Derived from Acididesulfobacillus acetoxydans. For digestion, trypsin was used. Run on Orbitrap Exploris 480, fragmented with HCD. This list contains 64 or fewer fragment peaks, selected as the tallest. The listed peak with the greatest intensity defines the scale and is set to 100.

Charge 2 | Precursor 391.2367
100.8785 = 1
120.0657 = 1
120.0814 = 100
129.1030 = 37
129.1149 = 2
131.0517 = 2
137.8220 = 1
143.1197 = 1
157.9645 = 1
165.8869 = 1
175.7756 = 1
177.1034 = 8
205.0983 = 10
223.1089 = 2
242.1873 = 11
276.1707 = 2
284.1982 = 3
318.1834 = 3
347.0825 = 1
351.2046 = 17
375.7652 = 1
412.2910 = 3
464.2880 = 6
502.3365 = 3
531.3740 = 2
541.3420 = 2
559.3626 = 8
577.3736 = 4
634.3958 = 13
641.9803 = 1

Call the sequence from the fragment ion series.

Neutral precursor mass: 780.459 Da, from m/z 391.2367 at charge 2+.

y ladder from the C-terminus, baseline water + proton = 19.018:
y2 223.1089: +204.0911 = a mass that would fit F + G
y3 351.2046: +128.0957 = K
y4 464.2880: +113.0834 = L/I
y5 577.3736: +113.0856 = L/I
y6 634.3958: +57.0222 = G
Subtracting the last y ion from MH+: 147.07 = F

We read the b series from the N-terminus, starting from a proton (1.007):
b2 205.0983: +204.0910 = a mass that would fit F + G
b3 318.1834: +113.0851 = L/I
b5 559.3626: +241.1792 = a mass that would fit K + L/I
From the final b ion to the full peptide (MH+, water subtracted): 204.09 = a mass that would fit F + G

So far the sequence reads FGLLK[204.0911 Da], with masses in place of the unread parts. L = Leu or Ile.

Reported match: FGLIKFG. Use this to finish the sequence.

FG accounts for the 204.0911 gap (calc. 204.090).
Its calculated mass is 780.453 Da, and the precursor gives 780.459.

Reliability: 98%
Assigned peaks:
mz,ion
223.11,y2
351.20,y3
464.29,y4
577.37,y5
634.40,y6
205.10,b2
318.18,b3
559.36,b5
177.10,a2
242.19,int. IK
276.17,int. KF
284.20,int. GLI
412.29,int. GLIK
120.08,immonium F